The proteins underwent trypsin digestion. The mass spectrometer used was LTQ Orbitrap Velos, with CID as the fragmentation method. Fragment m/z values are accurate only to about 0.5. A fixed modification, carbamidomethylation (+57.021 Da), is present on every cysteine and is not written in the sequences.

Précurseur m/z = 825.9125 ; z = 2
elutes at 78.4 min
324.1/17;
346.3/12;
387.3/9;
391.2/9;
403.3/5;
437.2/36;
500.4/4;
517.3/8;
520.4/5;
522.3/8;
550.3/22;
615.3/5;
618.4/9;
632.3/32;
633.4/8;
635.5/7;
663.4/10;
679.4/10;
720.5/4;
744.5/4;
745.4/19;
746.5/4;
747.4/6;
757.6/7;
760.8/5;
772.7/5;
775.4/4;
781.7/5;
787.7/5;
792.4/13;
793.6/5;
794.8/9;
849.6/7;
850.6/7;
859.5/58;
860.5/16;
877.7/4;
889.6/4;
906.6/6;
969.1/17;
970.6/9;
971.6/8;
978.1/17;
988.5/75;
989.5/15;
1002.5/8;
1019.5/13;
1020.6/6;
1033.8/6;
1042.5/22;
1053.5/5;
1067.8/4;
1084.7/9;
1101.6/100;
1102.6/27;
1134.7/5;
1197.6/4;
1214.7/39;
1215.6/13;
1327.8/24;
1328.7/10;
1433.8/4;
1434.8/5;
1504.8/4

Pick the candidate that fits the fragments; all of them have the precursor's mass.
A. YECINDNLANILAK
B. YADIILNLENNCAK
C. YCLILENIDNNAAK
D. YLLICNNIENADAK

Candidate C. Matched b and y ion counts: 6 for A, 3 for B, 20 for C and 6 for D.

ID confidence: almost certain
Interpreted peaks: 324.1 is b2 | 403.3 is y4 | 437.2 is b3 | 500.4 is y5-NH3 | 517.3 is y5 | 522.3 is a4 | 550.3 is b4 | 615.3 is y6-NH3 | 632.3 is y6 | 633.4 is y6 M+1 | 635.5 is a5 | 663.4 is b5 | 744.5 is y13++ | 745.4 is y7 | 746.5 is y7 M+1 | 775.4 is b6-NH3 | 792.4 is b6 | 793.6 is b6 M+1 | 859.5 is y8 | 860.5 is y8 M+1 | 889.6 is b7-NH3 | 906.6 is b7 | 970.6 is y9-H2O | 988.5 is y9 | 989.5 is y9 M+1 | 1002.5 is b8-NH3 | 1019.5 is b8 | 1020.6 is b8 M+1 | 1084.7 is y10-NH3 | 1101.6 is y10 | 1102.6 is y10 M+1 | 1134.7 is b9 | 1197.6 is y11-NH3 | 1214.7 is y11 | 1215.6 is y11 M+1 | 1327.8 is y12 | 1328.7 is y12 M+1 | 1433.8 is b12 | 1434.8 is b12 M+1 | 1504.8 is b13